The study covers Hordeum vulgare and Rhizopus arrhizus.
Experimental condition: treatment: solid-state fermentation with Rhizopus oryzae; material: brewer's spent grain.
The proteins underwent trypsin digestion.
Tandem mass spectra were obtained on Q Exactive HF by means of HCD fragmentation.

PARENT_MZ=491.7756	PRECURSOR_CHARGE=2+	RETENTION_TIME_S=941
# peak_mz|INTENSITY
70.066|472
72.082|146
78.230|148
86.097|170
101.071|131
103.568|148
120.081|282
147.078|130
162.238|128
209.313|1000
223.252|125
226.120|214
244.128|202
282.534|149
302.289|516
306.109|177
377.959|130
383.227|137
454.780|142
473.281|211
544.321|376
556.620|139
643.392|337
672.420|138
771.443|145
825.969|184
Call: NPQVAANIR [0.99]
Modifications: none | Molecular formula: C41H71N15O13 | Calculated monoisotopic mass: 981.5356 Da | Mass error: +1.1 ppm | Cleavages seen: 4 of 8 | Order taken from the database: N1-P2, A6-R9
Marked peaks: 70.066 [immonium P], 72.082 [immonium V], 86.097 [immonium L/I], 101.071 [immonium Q], 473.281 [y4], 544.321 [y5], 643.392 [y6], 771.443 [y7]